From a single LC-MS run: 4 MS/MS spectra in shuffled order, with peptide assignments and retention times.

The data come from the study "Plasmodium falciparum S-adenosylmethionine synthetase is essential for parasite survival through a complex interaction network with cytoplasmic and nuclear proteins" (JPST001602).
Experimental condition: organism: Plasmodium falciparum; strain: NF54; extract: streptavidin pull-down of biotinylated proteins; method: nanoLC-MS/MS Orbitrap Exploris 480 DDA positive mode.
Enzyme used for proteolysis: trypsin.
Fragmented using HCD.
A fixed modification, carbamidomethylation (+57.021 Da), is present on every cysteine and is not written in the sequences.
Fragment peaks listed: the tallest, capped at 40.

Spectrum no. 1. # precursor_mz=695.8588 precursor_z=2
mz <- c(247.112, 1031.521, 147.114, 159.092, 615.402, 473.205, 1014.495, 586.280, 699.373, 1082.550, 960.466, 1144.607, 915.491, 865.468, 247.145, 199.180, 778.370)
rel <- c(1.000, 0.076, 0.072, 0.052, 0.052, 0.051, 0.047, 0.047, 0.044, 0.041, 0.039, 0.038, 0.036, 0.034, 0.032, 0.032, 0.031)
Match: DKNDILNFAIPM (prob. 0.99)
Peak labels:
247.112 y2 +PM
473.205 b4
586.280 b5 +I
699.373 b6 +L
960.466 b8 +NF
1031.521 b9 +A
1144.607 b10 +I
1014.495 b9-NH3
tR = 42.7 min

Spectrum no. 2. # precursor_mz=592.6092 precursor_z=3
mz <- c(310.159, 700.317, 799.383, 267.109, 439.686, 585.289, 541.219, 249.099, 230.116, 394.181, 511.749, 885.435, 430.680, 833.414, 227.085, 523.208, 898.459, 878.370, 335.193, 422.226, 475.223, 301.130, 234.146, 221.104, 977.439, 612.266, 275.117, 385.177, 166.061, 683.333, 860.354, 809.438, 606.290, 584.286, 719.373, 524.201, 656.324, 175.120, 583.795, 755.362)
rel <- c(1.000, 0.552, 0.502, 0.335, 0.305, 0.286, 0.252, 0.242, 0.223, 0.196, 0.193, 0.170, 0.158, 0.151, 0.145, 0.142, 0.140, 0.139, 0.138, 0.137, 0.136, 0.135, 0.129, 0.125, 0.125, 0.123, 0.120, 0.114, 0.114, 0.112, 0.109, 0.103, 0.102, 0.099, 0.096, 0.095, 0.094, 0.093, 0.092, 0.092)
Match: EHPCK(bio)VVDYSTSK (prob. 0.90)
Peak labels:
234.146 y2 +SK
335.193 y3 +T
422.226 y4 +S
585.289 y5 +Y
700.317 y6 +D
799.383 y7 +V
898.459 y8 +V
755.362 y11²⁺ +PCK(bio)
267.109 b2 +EH
524.201 b4 +PC
878.370 b5 +K(bio)
439.686 b5²⁺
977.439 b6 +V
249.099 b2-H2O
860.354 b5-H2O
430.680 b5-H2O²⁺
612.266 PCK(bio) internal
tR = 22.2 min

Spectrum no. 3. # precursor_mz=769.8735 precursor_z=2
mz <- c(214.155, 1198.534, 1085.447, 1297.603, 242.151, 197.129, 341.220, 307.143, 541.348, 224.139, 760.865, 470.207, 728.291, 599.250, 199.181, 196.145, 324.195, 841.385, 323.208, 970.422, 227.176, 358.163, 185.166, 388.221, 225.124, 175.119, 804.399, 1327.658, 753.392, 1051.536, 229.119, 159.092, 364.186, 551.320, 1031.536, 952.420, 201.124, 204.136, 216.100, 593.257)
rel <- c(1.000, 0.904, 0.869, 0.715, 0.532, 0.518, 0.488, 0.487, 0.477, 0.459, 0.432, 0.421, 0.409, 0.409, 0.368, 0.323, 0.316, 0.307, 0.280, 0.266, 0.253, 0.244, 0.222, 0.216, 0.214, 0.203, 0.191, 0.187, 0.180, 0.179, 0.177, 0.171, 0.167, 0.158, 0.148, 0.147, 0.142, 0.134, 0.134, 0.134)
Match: QLVLDELEEYCK (prob. 0.99)
Peak labels:
307.143 y2 +CK
470.207 y3 +Y
599.250 y4 +E
728.291 y5 +E
841.385 y6 +L
970.422 y7 +E
1085.447 y8 +D
1198.534 y9 +L
1297.603 y10 +V
242.151 b2 +QL
341.220 b3 +V
952.420 y7-H2O
224.139 b2-H2O
225.124 b2-NH3
323.208 b3-H2O
324.195 b3-NH3
551.320 b5-H2O
1051.536 b9-H2O
214.155 a2
760.865 prec-H2O²⁺
201.124 LD-CO internal
229.119 LD internal
358.163 LDE internal
tR = 33.4 min

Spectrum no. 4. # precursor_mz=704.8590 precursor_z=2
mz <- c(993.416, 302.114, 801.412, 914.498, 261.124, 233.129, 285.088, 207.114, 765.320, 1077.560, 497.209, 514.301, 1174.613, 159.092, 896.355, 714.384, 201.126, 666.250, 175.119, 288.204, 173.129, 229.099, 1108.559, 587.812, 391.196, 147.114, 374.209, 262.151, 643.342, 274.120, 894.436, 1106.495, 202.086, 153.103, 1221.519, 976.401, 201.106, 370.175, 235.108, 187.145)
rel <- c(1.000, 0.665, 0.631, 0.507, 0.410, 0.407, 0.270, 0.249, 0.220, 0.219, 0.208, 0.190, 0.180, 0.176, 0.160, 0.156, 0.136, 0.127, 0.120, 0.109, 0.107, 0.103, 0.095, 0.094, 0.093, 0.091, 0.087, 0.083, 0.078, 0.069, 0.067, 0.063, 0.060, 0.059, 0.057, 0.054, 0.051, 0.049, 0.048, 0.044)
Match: SFPYISAEPELR (prob. 0.99)
Peak labels:
175.119 y1 +R
288.204 y2 +L
514.301 y4 +PE
643.342 y5 +E
714.384 y6 +A
801.412 y7 +S
914.498 y8 +I
1077.560 y9 +Y
1174.613 y10 +P
587.812 y10²⁺
235.108 b2 +SF
207.114 a2
374.209 PYI internal
tR = 32.8 min